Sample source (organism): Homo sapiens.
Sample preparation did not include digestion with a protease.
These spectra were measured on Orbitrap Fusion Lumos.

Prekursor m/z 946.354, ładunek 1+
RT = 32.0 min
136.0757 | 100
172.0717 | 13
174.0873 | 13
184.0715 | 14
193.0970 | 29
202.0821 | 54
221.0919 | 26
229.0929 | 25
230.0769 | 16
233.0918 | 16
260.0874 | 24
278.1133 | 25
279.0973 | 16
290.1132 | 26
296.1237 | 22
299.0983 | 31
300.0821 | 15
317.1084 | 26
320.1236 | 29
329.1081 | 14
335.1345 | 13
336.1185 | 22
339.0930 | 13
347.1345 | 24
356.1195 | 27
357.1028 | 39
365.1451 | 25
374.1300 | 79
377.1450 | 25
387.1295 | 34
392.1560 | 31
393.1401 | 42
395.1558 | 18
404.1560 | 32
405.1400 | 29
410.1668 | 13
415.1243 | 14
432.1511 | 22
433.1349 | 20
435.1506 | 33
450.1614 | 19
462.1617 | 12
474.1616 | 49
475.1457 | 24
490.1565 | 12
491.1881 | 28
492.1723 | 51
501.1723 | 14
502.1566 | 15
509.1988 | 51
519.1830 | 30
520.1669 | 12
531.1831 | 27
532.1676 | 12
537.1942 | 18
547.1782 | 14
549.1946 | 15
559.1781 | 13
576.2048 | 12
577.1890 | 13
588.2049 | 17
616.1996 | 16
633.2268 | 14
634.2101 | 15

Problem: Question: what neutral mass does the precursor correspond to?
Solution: A neutral mass of 945.347 Da follows from (m/z − 1.00728) × 1.

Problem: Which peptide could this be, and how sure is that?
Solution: NSDGYGGNY
Estimated confidence: almost certain
Other contenders: none in contention

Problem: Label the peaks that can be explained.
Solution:
imm. Y 136.0757
b4 374.1300
b2 202.0821
a5 509.1988
y4-NH3 393.1401
b4-NH3 357.1028
y4-H2O 392.1560
b5-H2O 519.1830
b4-H2O 356.1195
b3 317.1084
y2-H2O 278.1133
GGN internal 229.0929
SDG internal 260.0874
DGY internal 336.1185
y2 296.1237
b5 537.1942
b7-NH3 634.2101
b7-H2O 633.2268
a2 174.0873
b6-NH3 577.1890
y3-H2O 335.1345
y4 410.1668
b5-NH3 520.1669
b6-H2O 576.2048

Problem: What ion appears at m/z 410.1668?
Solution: That's y4 at m/z 410.1668, in other words the last 4 residues (GGNY), charge 1+.

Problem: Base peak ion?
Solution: m/z 136.0757 = imm. Y; the immonium ion of tyrosine.